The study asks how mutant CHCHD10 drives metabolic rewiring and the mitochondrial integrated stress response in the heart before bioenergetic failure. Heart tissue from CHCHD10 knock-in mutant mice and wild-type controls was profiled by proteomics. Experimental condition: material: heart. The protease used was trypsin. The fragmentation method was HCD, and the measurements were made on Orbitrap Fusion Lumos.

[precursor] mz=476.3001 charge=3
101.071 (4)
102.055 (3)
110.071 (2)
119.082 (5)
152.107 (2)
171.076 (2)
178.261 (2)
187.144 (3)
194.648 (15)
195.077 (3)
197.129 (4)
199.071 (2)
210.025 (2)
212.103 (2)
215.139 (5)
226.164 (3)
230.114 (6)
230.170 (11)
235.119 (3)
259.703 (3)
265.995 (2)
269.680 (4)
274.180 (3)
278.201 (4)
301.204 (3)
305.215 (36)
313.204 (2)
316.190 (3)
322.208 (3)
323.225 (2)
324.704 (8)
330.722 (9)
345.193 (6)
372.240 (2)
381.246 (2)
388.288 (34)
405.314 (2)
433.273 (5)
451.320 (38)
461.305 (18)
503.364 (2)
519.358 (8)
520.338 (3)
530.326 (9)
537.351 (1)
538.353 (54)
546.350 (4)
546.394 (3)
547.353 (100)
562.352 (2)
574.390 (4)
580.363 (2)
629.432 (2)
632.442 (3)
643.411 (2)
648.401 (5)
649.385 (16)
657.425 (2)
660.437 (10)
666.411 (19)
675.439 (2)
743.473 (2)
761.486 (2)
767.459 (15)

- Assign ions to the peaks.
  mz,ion
101.07,immonium Q
187.14,internal LT-CO
197.13,internal LT-H2O
212.10,internal TQ-H2O
215.14,internal LT
226.16,y1(2+)
230.11,internal TQ
269.68,y2(2+)
274.18,b2(2+)
305.22,intact tag
322.21,b3-NH3(2+)
324.70,y3-H2O(2+)
330.72,b3(2+)
372.24,b4-H2O(2+)
381.25,b4(2+)
451.32,y1
519.36,a2
520.34,y2-H2O
530.33,b2-NH3
538.35,y2
546.39,internal K(tmtpro)L
547.35,b2
632.44,a3
643.41,b3-NH3
648.40,y3-H2O
649.39,y3-NH3
660.44,b3
666.41,y3
743.47,b4-H2O
761.49,b4
767.46,y4

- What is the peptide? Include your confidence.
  {"NK(tmtpro)LTQSK(tmtpro)": "95%"}

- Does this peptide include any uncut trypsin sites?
  missed=1; after K2.

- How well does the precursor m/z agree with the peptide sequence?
  That is an error of -1.1 ppm, since the calculated m/z is 476.3006.

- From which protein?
  Complement C3 (C3, P01027), residues 608 to 614.

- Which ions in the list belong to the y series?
  y1, y2, y3 and y4.